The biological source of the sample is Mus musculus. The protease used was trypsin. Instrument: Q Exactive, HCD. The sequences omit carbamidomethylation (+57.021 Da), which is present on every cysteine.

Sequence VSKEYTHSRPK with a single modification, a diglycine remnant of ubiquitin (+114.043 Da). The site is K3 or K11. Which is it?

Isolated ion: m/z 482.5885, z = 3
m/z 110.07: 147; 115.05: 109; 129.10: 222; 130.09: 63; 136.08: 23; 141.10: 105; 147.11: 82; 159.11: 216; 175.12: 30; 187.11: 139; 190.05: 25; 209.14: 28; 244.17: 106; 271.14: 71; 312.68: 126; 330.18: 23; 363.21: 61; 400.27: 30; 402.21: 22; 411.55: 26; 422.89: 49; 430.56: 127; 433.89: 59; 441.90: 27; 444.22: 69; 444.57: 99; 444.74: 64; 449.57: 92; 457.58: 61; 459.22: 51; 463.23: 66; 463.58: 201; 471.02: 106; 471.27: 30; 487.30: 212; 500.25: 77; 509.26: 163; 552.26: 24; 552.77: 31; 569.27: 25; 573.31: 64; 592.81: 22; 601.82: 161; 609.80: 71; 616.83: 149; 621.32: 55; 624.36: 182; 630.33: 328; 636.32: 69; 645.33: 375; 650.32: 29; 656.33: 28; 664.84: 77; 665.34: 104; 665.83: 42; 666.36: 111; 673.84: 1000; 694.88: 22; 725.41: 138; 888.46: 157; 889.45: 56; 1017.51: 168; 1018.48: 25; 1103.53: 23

The modification is assigned to K3: VSK(gg)EYTHSRPK. y4 at 487.30, y5 at 624.36 and y8 at 1017.51: consistent with K3, not with K11.

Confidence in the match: high, 99%
Peak labels: y10^2+ 673.84, y9^2+ 630.33, y1-H2O 129.10, a2 159.11, y4 487.30, y5 624.36, y8 1017.51, y8^2+ 509.26, y7 888.46, immonium H 110.07, b2 187.11, y6 725.41, y5^2+ 312.68, y2 244.17, y10-NH3^2+ 665.34, y10^3+ 449.57, y1 147.11, y8-H2O^2+ 500.25, y10-H2O^2+ 664.84, y7^2+ 444.74, y1-NH3 130.09, y6^2+ 363.21, y9-H2O^2+ 621.32, int SK(gg)E 459.22, y3 400.27, immonium Y 136.08, int SK(gg) 330.18